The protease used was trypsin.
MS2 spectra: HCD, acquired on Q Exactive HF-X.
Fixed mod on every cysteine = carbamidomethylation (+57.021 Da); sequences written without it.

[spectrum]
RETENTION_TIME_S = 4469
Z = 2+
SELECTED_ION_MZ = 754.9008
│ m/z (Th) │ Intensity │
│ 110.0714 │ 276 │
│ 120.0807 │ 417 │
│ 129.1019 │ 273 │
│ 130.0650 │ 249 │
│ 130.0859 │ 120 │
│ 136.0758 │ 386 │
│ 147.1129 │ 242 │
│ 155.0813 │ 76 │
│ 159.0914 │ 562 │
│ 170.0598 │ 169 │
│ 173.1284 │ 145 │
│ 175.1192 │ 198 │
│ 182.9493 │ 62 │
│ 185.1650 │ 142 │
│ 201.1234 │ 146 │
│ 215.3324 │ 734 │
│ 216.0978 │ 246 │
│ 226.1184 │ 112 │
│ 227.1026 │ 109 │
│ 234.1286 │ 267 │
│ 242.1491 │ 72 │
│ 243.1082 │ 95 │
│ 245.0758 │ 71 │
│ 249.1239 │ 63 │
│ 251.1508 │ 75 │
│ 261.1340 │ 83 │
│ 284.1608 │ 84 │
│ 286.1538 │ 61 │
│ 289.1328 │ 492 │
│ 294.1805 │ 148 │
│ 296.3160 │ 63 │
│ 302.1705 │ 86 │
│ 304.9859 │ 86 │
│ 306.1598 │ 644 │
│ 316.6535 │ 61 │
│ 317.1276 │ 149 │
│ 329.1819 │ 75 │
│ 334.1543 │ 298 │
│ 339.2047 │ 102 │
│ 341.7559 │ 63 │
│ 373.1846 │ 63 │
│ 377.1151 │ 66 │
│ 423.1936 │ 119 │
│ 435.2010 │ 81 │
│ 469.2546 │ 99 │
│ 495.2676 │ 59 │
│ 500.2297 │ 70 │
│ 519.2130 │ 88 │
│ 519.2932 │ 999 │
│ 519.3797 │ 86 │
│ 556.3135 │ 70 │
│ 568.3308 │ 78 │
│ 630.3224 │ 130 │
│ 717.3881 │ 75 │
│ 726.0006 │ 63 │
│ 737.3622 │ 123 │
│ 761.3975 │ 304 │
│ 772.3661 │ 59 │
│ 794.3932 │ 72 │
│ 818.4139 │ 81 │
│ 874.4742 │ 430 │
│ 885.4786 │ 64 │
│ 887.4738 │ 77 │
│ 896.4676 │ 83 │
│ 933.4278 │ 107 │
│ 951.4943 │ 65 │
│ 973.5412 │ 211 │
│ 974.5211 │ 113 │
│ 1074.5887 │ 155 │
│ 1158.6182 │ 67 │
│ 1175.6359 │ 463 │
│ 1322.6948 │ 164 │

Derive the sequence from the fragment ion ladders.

Precursor m/z = 754.9008, charge = 2+, neutral mass = 1507.787 Da.

y series, reading in from the C-terminus, initial value water plus a proton (19.018):
y1 147.1129: +128.0951 = K
y2 294.1805: +147.0676 = F
y4 519.2932: +225.1127 = a gap consistent with P + Q
y6 761.3975: +242.1043 = a gap consistent with N + Q
y7 874.4742: +113.0767 = L/I
y8 973.5412: +99.0670 = V
y9 1074.5887: +101.0475 = T
y10 1175.6359: +101.0472 = T
y11 1322.6948: +147.0589 = F
The last y ion falls 186.10 short of MH+, which corresponds to W

b-ion ladder, read starting at the N-terminus, from a single proton (1.007):
b2 334.1543: +333.1470 = a gap consistent with F + W
b3 435.2010: +101.0467 = T

Putting the steps together: WFTTVL{242.1043}{225.1127}FK. This is not a full sequence. L is written for L/I.

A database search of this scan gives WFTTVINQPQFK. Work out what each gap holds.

- NQ: calculated 242.102, observed 242.1043
- PQ: calculated 225.111, observed 225.1127
Calculated mass 1507.782 Da; observed 1507.787 Da.

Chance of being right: 99%
Peak annotations:
y4+: 519.2932
a2+: 306.1598
immonium W: 159.0914
y10+: 1175.6359
y7+: 874.4742
immonium F: 120.0807
y6+: 761.3975
b2+: 334.1543
y1-H2O+: 129.1019
y1+: 147.1129
y8+: 973.5412
y11+: 1322.6948
y9+: 1074.5887
y2+: 294.1805
int TV: 201.1234
int TV-CO: 173.1284
y5-NH3+: 630.3224
y1-NH3+: 130.0859
int QP: 226.1184
int NQ: 243.1082
int TTV: 302.1705
int TTV-H2O: 284.1608
b3+: 435.2010
y10-NH3+: 1158.6182
int FT: 249.1239
int PQF: 373.1846